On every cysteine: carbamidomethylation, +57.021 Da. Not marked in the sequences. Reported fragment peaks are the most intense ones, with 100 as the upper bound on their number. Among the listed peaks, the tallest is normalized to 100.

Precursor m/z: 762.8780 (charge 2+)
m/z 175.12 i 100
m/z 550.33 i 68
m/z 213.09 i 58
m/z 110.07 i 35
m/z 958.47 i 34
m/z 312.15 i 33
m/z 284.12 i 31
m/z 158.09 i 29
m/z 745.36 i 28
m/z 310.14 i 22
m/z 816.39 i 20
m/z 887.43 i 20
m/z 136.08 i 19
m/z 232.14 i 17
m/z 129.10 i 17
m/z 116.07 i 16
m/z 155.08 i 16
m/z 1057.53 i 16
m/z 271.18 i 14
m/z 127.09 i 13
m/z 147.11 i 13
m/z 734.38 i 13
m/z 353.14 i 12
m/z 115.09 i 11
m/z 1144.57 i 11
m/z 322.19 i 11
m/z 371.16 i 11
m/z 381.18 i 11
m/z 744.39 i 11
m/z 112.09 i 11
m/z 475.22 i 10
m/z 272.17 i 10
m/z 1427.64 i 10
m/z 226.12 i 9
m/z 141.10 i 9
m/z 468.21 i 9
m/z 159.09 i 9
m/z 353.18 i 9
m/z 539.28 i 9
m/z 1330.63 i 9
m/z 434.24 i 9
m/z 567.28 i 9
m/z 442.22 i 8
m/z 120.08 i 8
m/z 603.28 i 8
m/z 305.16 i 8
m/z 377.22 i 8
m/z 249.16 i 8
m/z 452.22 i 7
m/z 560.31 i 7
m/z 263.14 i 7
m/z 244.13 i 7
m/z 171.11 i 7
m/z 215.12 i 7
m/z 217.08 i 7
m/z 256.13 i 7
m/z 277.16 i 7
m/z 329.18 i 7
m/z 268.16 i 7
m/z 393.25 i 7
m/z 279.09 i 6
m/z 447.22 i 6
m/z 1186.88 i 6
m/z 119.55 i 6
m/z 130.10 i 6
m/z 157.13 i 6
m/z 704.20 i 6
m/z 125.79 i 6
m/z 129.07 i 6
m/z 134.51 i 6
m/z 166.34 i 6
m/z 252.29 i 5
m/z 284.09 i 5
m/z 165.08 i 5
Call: PPDASVAAAAAGGGAEGR
How sure: almost certain
Modified residues: none; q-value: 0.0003; Peptide ends: one end was not made by the enzyme
Fragment assignments: y1 at 175.12; y2 at 232.14; y7 at 603.28; y9 at 745.36; y10 at 816.39; y11 at 887.43; y12 at 958.47; y13 at 1057.53; y14 at 1144.57; y16 at 1330.63; b3 at 310.14; b4 at 381.18; b5 at 468.21; b6 at 567.28; y1-NH3 at 158.09; y2-NH3 at 215.12; a4 at 353.18; a6 at 539.28; int PDA at 284.12; int ASVA at 329.18; int PDAS at 371.16; immonium R-NH3 at 112.09

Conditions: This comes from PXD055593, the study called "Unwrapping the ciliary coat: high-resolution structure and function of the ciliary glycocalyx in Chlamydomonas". The sample derives from Chlamydomonas reinhardtii. Sample conditions: strain: M32; genotype: wild type; material: isolated cilia. Digestion was done with trypsin. Fragmentation: HCD; instrument: Q Exactive HF.